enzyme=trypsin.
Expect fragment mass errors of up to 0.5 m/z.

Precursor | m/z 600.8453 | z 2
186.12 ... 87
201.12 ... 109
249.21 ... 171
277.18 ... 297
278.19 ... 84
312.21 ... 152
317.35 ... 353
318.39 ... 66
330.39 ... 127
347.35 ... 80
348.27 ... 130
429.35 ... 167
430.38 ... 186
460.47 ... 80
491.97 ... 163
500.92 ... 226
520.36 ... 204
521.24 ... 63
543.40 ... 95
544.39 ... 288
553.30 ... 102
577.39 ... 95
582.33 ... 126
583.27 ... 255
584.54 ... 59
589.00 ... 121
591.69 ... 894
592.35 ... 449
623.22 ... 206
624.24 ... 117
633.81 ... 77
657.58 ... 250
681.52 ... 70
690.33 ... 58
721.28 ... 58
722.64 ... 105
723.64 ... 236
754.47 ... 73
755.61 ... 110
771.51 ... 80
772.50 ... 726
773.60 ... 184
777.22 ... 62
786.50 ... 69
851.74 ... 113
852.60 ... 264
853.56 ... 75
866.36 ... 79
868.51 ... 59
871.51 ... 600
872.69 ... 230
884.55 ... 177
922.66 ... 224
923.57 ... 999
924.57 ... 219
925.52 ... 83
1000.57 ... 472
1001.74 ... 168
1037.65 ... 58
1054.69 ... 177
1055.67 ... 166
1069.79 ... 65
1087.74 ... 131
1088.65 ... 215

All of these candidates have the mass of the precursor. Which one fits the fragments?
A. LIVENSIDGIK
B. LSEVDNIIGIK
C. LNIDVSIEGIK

B - LSEVDNIIGIK.

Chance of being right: 99%
Interpreted peaks:
- 201.12: b2
- 312.21: b3-H2O
- 317.35: y3
- 330.39: b3
- 429.35: b4
- 430.38: y4
- 500.92: y9++
- 543.40: y5
- 544.39: b5 or y10++
- 591.69: p-H2O++
- 657.58: y6
- 771.51: b7
- 772.50: y7
- 773.60: y7 isotope
- 866.36: b8-H2O
- 871.51: y8
- 872.69: y8 isotope
- 884.55: b8
- 923.57: b9-H2O
- 1000.57: y9
- 1001.74: y9 isotope
- 1037.65: b10-NH3
- 1054.69: b10
- 1069.79: y10-H2O
- 1087.74: y10